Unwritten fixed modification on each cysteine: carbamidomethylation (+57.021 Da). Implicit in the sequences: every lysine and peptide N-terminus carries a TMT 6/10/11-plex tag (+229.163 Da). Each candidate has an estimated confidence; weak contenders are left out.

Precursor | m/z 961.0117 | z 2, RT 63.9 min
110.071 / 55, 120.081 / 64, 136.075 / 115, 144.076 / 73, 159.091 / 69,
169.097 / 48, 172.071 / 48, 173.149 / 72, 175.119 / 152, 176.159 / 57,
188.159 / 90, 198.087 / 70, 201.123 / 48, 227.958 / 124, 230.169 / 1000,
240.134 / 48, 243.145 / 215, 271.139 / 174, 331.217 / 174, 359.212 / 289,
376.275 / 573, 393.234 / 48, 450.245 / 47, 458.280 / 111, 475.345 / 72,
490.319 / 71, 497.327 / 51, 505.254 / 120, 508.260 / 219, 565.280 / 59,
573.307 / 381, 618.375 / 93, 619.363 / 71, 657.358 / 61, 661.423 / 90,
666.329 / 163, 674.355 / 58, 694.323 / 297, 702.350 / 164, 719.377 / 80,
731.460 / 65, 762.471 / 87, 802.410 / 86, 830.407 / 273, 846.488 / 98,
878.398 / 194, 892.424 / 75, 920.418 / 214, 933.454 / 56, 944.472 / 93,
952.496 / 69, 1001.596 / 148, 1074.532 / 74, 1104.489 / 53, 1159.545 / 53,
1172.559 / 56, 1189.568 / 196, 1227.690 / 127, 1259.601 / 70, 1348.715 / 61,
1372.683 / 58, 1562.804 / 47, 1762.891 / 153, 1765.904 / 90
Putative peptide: YDGEPEPAATWVK
Reliability: very high, 99%
Mods: only the fixed ones | Formula: C83[13C]8H135N17[15N]2O26 | Precursor error: +2.8 ppm | Backbone bonds with an ion: 9 of 12 | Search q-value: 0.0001
Assigned peaks: 376.275 -> y1+ | 475.345 -> y2+ | 661.423 -> y3+ | 762.471 -> y4+ | 1001.596 -> y7+ | 1227.690 -> y9+ | 393.234 -> b1+ | 508.260 -> b2+ | 565.280 -> b3+ | 694.323 -> b4+ | 920.418 -> b6+ | 1159.545 -> b9+ | 666.329 -> a4+ | 892.424 -> a6+ | 952.496 -> parent-NH3++ | 240.134 -> internal PAA | 136.075 -> immonium Y | 159.091 -> immonium W | 230.169 -> intact tag

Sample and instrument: The sample was prepared from Drosophila melanogaster. Sample conditions: material: embryos; time: 18-24 h after egg laying; extract: anti-HA immunoprecipitation; mixed conditions: BRWD3-HA IP and Oregon-R control IP, 3 replicates each. Proteins were proteolysed with trypsin. The instrument in this experiment was Orbitrap Fusion; ions were fragmented by HCD.